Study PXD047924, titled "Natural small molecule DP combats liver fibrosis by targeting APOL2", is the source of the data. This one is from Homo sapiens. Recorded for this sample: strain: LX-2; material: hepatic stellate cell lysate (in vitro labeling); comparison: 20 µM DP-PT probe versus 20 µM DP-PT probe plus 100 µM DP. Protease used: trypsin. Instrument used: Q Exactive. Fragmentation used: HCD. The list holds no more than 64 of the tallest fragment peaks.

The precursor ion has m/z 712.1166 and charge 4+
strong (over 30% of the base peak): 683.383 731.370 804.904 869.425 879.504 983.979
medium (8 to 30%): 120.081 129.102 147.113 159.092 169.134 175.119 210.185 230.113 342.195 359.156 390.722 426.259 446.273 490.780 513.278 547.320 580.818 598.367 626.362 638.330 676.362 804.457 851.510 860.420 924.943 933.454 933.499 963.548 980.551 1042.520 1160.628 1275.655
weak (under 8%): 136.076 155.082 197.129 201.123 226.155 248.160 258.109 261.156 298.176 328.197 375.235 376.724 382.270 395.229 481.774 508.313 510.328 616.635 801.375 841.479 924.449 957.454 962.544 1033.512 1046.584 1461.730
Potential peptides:
1. VREQLGPVTQEFWDNLEKETASLR - 0.99
Molecular formula: C125H197N35O41
Theoretical neutral mass: 2844.4406 Da
Precursor error: -1.2 ppm
Intensity explained: 84%
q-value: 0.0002
Protein: Apolipoprotein A-I (APOA1, P15497)
Organism: Bos taurus
Measured neutral mass: 2844.437 Da
Assigned peaks:
- b2-NH3++, 120.081
- int(GP), 155.082
- imm W, 159.092
- int(PV-CO), 169.134
- y1, 175.119
- int(PV), 197.129
- int(VT), 201.123
- int(TQ), 230.113
- int(EQ), 258.109
- int(PVT), 298.176
- b6++, 342.195
- int(TQE), 359.156
- y3, 375.235
- b7++, 390.722
- y4, 446.273
- b9-H2O++, 481.774
- b9++, 490.780
- b4, 513.278
- y5, 547.320
- y10++, 580.818
- a5, 598.367
- b5, 626.362
- y11++, 638.330
- y6, 676.362
- b6, 683.383
- y12++, 731.370
- y7, 804.457
- y13++, 804.904
- a8, 851.510
- y14-H2O++, 860.420
- y14++, 869.425
- b8, 879.504
- y15-H2O++, 924.449
- y15-NH3++, 924.943
- y15++, 933.454
- y8, 933.499
- b9-H2O, 962.544
- b9, 980.551
- y16++, 983.979
- y17++, 1033.512
- y9, 1046.584
- y10, 1160.628
- y11, 1275.655
- y12, 1461.730